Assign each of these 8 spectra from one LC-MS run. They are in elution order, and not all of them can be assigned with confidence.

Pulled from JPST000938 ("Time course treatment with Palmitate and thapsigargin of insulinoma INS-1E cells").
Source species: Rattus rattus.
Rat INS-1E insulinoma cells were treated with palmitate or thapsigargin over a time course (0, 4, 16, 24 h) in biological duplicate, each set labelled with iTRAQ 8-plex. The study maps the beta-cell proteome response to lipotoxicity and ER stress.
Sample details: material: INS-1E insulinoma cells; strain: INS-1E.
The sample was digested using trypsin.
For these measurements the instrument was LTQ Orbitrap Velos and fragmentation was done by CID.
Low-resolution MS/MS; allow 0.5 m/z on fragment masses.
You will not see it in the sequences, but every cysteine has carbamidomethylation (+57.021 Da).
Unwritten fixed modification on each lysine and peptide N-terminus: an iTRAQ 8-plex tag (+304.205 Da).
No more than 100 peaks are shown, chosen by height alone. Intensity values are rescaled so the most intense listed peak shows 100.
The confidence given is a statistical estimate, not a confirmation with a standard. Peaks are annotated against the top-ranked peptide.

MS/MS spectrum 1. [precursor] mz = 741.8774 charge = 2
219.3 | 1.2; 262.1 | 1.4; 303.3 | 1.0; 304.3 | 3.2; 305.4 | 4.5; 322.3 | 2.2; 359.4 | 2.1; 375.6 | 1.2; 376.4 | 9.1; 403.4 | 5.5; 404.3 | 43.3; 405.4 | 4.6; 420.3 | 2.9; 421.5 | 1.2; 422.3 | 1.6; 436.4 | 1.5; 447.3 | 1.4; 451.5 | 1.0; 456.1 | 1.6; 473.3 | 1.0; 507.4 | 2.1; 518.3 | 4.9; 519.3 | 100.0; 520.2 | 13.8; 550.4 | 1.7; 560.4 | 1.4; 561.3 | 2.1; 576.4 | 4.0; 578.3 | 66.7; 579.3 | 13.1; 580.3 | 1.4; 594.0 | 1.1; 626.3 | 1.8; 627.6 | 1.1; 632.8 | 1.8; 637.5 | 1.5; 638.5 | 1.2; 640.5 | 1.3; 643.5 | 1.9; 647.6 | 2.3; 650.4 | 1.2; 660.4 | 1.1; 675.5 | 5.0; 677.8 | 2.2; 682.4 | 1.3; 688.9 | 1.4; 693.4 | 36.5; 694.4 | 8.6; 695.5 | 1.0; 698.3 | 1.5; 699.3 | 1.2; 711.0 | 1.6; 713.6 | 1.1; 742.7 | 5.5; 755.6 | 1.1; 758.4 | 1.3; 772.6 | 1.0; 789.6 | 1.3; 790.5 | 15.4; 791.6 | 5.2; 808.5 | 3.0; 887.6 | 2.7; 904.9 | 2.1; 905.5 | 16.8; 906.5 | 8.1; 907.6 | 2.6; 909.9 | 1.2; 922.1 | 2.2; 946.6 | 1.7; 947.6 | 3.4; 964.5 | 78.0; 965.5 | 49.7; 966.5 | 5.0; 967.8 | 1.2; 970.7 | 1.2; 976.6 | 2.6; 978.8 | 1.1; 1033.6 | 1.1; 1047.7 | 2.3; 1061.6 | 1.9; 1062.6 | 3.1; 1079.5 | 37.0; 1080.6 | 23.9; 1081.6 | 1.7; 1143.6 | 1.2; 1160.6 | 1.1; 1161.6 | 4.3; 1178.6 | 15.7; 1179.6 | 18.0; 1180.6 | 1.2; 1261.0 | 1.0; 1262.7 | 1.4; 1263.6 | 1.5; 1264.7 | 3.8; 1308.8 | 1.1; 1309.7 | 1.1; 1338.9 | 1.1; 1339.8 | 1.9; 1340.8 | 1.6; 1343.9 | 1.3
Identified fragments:
y2: 322.3
y4: 507.4
y5: 578.3
y6: 693.4
y7: 808.5
y9: 964.5
y10: 1079.5
b1: 404.3
b2: 519.3
b3: 576.4
b4: 675.5
b5: 790.5
b6: 905.5
b7: 976.6
b8: 1047.7
b9: 1161.6
y2-H2O: 304.3
y5-NH3: 561.3
y9-NH3: 947.6
y10-NH3: 1062.6
b6-H2O: 887.6
a1: 376.4
a4: 647.6
b1 13C: 405.4
b2 13C: 520.2
y5 13C: 579.3
y6 13C: 694.4
b5 13C: 791.6
b6 13C: 906.5
y9 13C: 965.5
y10 13C: 1080.6
Best candidate: VN[+0.9840]GVDDAANFR
Reliability: 99%
Error: -1.0 ppm

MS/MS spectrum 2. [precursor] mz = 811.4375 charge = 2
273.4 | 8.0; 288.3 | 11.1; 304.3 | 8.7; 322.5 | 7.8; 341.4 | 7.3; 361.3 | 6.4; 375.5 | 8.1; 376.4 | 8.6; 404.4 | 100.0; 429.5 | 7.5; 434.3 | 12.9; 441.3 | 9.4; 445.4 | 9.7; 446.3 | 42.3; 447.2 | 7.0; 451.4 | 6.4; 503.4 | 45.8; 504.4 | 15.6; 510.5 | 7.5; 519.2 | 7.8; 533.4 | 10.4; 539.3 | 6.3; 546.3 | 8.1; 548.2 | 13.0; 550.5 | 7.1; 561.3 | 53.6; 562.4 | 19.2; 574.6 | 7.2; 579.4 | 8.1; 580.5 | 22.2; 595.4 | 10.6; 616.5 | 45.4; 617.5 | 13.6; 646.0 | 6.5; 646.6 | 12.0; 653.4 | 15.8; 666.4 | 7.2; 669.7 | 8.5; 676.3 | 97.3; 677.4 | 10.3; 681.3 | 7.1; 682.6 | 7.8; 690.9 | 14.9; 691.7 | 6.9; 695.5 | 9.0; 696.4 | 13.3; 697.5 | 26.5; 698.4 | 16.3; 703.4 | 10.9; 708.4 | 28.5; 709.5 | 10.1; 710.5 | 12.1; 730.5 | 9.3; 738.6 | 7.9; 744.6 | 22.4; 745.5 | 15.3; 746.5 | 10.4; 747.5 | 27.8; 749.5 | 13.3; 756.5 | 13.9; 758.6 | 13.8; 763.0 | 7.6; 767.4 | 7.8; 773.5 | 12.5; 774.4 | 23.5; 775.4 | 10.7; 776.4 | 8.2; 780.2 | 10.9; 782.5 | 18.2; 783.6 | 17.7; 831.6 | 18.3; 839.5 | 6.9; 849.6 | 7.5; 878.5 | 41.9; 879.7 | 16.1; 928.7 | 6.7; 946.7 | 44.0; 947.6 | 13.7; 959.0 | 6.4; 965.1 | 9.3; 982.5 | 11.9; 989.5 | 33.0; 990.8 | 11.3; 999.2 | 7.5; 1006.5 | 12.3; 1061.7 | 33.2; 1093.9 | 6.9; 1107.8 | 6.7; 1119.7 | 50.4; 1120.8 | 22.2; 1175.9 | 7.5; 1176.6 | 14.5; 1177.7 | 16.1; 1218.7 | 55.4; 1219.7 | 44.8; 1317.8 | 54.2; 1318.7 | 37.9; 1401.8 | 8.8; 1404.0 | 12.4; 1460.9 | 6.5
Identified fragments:
y4: 446.3
y5: 561.3
y6: 676.3
y8: 878.5
y9: 1006.5
y10: 1119.7
y11: 1218.7
b1: 404.4
b2: 503.4
b3: 616.5
b4: 744.6
b5: 831.6
b6: 946.7
b7: 1061.7
b8: 1176.6
y7-NH3: 774.4
y9-NH3: 989.5
b6-H2O: 928.7
a1: 376.4
y4 13C: 447.2
b2 13C: 504.4
y5 13C: 562.4
b3 13C: 617.5
y6 13C: 677.4
y7-NH3 13C: 775.4
y8 13C: 879.7
b6 13C: 947.6
y10 13C: 1120.8
y11 13C: 1219.7
Best candidate: VVIQSN[+0.9840]DDIASR
Reliability: 99%
Error: -1.3 ppm

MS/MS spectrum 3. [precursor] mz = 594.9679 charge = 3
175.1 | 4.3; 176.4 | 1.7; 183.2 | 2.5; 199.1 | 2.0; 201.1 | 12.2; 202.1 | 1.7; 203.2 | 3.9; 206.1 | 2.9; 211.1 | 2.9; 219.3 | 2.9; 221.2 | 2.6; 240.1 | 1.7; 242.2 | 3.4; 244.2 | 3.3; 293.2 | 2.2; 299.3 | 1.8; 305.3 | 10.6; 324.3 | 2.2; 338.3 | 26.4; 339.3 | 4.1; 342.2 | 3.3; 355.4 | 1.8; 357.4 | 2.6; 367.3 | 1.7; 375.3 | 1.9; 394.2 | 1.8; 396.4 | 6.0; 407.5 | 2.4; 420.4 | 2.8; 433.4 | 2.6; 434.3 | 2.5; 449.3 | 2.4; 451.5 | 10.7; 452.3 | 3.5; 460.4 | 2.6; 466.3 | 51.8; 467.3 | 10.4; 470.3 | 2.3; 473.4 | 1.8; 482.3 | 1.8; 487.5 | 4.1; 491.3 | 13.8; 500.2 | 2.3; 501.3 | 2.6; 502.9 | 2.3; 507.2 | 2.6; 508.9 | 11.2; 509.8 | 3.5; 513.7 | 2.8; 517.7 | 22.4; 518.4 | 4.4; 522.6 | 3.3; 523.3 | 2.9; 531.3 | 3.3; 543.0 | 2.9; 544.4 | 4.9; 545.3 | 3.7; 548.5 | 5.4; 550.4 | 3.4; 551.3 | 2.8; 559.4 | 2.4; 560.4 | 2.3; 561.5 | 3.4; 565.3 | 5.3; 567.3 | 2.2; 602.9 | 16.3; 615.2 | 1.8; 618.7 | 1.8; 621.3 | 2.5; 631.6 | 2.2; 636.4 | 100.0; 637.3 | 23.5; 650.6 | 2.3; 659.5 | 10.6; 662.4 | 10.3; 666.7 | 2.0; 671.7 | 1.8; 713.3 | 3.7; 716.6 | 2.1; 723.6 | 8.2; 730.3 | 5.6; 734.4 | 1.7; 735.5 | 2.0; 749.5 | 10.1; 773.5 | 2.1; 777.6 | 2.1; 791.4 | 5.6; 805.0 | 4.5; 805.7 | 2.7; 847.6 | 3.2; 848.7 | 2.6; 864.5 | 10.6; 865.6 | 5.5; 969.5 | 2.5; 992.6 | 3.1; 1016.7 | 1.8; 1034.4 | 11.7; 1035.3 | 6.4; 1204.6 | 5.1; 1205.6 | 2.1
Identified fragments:
y1: 175.1
y2: 338.3
y3: 466.3
y5: 636.4
y6: 749.5
y7: 864.5
y8: 992.6
b1: 420.4
b2: 491.3
b3: 548.5
b4: 662.4
b5: 791.4
b7: 1034.4
b7²⁺: 517.7
b9: 1204.6
b9²⁺: 602.9
b10²⁺: 659.5
b11²⁺: 723.6
b12²⁺: 805.0
b3-NH3: 531.3
b6-H2O²⁺: 451.5
b7-H2O²⁺: 508.9
y3 13C: 467.3
y5 13C: 637.3
y7 13C: 865.6
b7 13C: 1035.3
b9 13C: 1205.6
Best candidate: N[+0.9840]AGNEQDLGIQYR
Reliability: 98%
Error: -1.8 ppm

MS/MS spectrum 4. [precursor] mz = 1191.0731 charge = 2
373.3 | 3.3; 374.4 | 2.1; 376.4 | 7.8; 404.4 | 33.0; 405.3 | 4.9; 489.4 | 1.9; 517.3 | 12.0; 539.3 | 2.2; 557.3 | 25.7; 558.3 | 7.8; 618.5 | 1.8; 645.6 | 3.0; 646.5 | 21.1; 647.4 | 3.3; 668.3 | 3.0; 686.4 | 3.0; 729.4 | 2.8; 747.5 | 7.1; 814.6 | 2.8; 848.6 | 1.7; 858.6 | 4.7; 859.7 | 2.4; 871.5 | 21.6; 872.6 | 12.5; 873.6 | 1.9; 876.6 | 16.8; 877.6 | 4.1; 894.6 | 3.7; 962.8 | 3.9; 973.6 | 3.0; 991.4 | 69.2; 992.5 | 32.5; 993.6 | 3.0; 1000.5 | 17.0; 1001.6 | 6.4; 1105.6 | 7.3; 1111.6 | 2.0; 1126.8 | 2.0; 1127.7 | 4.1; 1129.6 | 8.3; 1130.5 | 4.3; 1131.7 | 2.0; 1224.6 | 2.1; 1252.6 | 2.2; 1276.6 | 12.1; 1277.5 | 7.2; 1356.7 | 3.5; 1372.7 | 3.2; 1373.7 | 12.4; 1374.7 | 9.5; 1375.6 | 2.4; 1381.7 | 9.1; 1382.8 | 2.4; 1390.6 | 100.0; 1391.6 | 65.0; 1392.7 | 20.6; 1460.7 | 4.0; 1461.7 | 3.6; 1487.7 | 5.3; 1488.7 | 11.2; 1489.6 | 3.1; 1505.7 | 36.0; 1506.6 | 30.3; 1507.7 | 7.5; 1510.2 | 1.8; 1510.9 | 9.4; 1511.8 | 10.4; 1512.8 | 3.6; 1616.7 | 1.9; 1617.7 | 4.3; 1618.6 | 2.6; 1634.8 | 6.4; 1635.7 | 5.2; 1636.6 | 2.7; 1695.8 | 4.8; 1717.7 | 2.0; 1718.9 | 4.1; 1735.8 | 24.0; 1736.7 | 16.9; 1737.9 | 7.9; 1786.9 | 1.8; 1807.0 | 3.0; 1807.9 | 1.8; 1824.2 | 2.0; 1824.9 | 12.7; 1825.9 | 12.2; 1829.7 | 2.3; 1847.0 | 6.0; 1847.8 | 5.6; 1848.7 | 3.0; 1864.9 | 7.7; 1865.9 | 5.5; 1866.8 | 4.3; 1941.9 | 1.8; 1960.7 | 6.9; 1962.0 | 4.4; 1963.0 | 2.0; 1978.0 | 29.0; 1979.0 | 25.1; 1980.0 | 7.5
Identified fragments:
y3: 373.3
y5: 557.3
y6: 686.4
y7: 814.6
y8: 871.5
y9: 1000.5
y10: 1129.6
y11: 1276.6
y12: 1390.6
y13: 1505.7
y14: 1634.8
y15: 1735.8
y16: 1864.9
y17: 1978.0
b1: 404.4
b2: 517.3
b3: 646.5
b4: 747.5
b5: 876.6
b6: 991.4
b7: 1105.6
b8: 1252.6
b9: 1381.7
b10: 1510.9
b12: 1695.8
b13: 1824.9
y5-H2O: 539.3
y6-H2O: 668.3
y10-H2O: 1111.6
y12-H2O: 1372.7
y12-NH3: 1373.7
y13-H2O: 1487.7
y13-NH3: 1488.7
y14-H2O: 1616.7
y14-NH3: 1617.7
y15-H2O: 1717.7
b4-H2O: 729.4
b5-H2O: 858.6
b6-H2O: 973.6
b13-H2O: 1807.0
a1: 376.4
a2: 489.4
a3: 618.5
a5: 848.6
a8: 1224.6
b1 13C: 405.3
y5 13C: 558.3
b3 13C: 647.4
b5-H2O 13C: 859.7
y8 13C: 872.6
b5 13C: 877.6
b6 13C: 992.5
y9 13C: 1001.6
y10 13C: 1130.5
y11 13C: 1277.5
y12-NH3 13C: 1374.7
b9 13C: 1382.8
y12 13C: 1391.6
y13-NH3 13C: 1489.6
y13 13C: 1506.6
b10 13C: 1511.8
y14-NH3 13C: 1618.6
y14 13C: 1635.7
y15 13C: 1736.7
b13 13C: 1825.9
y16 13C: 1865.9
y17 13C: 1979.0
Best candidate: VLETEN[+0.9840]NFEEGQEPSPTR
Reliability: 99%
Error: -0.9 ppm

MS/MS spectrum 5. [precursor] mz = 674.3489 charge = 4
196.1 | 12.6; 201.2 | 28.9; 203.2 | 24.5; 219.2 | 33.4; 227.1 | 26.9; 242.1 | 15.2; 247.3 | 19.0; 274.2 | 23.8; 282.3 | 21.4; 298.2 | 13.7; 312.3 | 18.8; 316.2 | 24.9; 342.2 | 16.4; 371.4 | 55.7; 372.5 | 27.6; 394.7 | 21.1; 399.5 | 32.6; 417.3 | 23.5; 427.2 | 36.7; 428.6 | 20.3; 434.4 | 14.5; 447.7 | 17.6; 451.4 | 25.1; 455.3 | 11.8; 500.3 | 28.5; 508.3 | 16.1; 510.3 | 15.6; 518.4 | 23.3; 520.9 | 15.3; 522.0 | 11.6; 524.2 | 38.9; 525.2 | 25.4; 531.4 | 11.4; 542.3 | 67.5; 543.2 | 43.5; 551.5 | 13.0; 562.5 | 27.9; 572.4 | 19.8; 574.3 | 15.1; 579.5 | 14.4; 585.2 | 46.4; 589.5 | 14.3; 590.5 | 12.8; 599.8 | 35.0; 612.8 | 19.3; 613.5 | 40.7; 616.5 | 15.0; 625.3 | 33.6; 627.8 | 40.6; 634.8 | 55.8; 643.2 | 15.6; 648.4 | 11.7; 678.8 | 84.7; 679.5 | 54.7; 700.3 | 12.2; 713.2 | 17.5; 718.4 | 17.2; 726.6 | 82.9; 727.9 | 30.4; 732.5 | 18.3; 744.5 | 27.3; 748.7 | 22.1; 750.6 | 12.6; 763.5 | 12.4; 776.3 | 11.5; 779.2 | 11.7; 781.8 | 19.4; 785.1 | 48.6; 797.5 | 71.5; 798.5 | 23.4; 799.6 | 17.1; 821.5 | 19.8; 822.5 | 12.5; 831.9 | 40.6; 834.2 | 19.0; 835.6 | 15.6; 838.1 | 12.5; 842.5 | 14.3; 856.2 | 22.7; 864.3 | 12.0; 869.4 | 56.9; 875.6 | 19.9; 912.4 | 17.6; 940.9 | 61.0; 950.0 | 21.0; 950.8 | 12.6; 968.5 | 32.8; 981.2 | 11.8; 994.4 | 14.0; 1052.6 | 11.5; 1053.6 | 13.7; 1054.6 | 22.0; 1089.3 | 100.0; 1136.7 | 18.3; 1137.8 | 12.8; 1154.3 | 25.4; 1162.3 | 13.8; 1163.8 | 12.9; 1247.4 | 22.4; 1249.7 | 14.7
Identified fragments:
y2: 203.2
y3: 274.2
y4: 371.4
y5: 518.4
y6: 589.5
y7: 700.3
y8: 797.5
y9: 912.4
b4²⁺: 520.9
b6²⁺: 599.8
b8²⁺: 678.8
b10²⁺: 785.1
b15²⁺: 1053.6
b16²⁺: 1089.3
y5-H2O: 500.3
y8 13C: 798.5
Best candidate: TDKSSASAPDVDDPE[-18.0106]AFPALA
Reliability: 30%
Next best: TDKSSASAPDVDD[-18.0106]PEAFPALA, 30%; TDKSSASAPDVD[-18.0106]DPEAFPALA, 25%

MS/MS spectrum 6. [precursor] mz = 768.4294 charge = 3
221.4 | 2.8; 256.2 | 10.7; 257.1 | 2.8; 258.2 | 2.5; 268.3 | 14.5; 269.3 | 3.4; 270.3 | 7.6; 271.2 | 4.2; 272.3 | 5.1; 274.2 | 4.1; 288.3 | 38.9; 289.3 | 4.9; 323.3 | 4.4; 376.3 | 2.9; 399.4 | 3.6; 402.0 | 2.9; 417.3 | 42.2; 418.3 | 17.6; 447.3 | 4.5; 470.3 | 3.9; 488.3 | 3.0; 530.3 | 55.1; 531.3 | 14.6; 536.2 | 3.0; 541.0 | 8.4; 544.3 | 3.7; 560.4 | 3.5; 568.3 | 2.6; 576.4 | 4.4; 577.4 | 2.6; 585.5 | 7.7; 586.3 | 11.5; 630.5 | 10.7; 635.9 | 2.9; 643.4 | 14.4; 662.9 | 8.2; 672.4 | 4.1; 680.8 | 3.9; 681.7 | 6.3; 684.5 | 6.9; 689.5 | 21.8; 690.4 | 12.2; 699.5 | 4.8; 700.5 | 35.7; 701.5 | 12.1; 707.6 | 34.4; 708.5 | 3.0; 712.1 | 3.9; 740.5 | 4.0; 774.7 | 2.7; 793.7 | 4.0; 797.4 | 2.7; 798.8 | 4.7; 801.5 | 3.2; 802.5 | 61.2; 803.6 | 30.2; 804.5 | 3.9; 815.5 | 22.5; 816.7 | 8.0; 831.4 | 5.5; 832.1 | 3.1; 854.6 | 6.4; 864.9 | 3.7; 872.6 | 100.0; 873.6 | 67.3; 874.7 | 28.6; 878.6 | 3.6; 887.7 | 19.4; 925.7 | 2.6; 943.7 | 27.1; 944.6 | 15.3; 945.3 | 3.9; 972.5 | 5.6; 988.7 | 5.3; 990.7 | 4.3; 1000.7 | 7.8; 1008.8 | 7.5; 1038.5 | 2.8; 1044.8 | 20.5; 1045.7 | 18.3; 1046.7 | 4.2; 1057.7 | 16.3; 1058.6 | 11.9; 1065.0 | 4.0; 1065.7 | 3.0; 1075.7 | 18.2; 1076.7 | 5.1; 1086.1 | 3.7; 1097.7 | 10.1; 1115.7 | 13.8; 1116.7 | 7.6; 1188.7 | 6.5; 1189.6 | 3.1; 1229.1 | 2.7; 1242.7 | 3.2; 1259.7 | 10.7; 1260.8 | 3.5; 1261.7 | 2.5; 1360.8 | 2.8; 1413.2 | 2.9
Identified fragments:
y2: 288.3
y3: 417.3
y4: 530.3
y5: 643.4
y6: 700.5
y7: 815.5
y8: 872.6
y9: 943.7
y10: 1044.8
y11: 1115.7
b1: 376.3
b2: 447.3
b3: 576.4
b4: 689.5
b7: 988.7
b8: 1075.7
b9: 1188.7
b10: 1259.7
b10²⁺: 630.5
b11: 1360.8
b16²⁺: 887.7
y2-H2O: 270.3
y8-H2O: 854.6
y9-H2O: 925.7
y11-H2O: 1097.7
b8-H2O: 1057.7
b12-H2O²⁺: 707.6
b5 or b14²⁺: 802.5
y4 13C: 531.3
b4 13C: 690.4
y6 13C: 701.5
y9 13C: 944.6
b8-H2O 13C: 1058.6
b8 13C: 1076.7
y11 13C: 1116.7
b9 13C: 1189.6
b10 13C: 1260.8
Best candidate: AAELIAN[+0.9840]SLATAGDGLIELR
Reliability: 65%

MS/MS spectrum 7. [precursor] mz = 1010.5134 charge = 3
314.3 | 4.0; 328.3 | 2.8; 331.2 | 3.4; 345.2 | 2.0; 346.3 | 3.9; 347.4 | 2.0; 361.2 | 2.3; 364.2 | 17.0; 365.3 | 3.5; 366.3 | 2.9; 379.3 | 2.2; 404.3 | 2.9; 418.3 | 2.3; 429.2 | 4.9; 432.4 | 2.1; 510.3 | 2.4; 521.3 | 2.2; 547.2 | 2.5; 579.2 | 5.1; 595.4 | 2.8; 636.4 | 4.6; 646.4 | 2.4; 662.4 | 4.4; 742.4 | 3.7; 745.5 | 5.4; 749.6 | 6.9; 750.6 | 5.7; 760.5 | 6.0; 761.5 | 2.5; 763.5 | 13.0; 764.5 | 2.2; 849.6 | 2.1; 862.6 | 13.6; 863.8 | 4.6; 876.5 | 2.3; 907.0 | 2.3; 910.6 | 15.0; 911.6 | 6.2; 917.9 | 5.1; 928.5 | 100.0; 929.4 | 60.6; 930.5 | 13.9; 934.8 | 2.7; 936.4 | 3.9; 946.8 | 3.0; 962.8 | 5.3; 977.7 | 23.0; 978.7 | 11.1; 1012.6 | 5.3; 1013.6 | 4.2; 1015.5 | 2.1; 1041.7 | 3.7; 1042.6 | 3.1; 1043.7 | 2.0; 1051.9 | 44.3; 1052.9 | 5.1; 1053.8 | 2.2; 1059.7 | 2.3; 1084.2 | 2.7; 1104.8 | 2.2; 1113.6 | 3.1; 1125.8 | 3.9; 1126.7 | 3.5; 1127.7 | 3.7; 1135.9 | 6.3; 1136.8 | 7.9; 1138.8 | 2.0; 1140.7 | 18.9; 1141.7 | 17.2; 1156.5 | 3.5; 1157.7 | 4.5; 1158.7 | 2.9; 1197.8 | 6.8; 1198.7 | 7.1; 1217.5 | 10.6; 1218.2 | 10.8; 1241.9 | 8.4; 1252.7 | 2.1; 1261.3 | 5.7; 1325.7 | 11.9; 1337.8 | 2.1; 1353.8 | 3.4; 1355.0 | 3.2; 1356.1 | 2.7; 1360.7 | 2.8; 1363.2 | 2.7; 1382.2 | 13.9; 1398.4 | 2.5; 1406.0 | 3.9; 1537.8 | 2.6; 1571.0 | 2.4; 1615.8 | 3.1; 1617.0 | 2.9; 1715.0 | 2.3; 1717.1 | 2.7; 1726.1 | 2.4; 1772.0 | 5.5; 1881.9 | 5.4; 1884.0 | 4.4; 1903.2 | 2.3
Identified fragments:
y4: 510.3
y6: 760.5
y8: 928.5
y9: 1041.7
y10: 1156.5
b2: 521.3
b3: 636.4
b4: 749.6
b5: 862.6
b6: 977.7
b7: 1140.7
b13²⁺: 1051.9
b15²⁺: 1135.9
b16²⁺: 1217.5
b19²⁺: 1382.2
y6-H2O: 742.4
y8-H2O: 910.6
y3-H2O or a1: 364.2
y6 13C: 761.5
b5 13C: 863.8
y8 13C: 929.4
b6 13C: 978.7
b7 13C: 1141.7
Best candidate: SEDILDYGPFKDIPAYSQDTF
Reliability: 99%
Error: +0.5 ppm

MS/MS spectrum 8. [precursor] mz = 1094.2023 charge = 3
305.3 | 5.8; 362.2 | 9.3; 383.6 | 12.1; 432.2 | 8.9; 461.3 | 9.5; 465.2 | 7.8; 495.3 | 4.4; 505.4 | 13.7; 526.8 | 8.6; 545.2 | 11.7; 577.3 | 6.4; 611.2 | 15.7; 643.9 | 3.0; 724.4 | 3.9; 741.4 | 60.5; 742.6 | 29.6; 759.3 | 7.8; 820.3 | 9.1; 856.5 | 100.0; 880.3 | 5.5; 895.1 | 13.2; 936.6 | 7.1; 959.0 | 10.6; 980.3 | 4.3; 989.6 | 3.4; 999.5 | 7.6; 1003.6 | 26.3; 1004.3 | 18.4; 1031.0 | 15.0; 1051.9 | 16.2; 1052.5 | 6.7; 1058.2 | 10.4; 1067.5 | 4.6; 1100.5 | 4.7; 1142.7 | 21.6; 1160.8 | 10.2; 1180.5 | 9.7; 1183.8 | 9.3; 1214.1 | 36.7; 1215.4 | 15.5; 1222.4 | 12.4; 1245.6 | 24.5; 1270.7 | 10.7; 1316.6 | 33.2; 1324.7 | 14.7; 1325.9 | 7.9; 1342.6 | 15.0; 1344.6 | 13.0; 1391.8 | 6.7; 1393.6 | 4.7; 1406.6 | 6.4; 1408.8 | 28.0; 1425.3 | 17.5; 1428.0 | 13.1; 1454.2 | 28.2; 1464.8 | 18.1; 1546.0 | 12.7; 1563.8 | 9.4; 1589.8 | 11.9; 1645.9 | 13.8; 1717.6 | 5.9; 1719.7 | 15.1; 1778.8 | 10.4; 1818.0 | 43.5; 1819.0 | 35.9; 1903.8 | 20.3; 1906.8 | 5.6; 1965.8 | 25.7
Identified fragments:
y3: 432.2
y4: 545.2
y6: 741.4
y7: 856.5
y8: 1003.6
y10: 1245.6
y11: 1316.6
b2: 505.4
b8: 1067.5
b12: 1589.8
b14: 1818.0
b20²⁺: 1270.7
b23²⁺: 1425.3
y6-NH3: 724.4
b11-H2O: 1408.8
b14 13C: 1819.0
Best candidate: TVGM[+31.9898]VAGDEETYEVFAELFDPVIQER
Reliability: 85%
Error: +1.5 ppm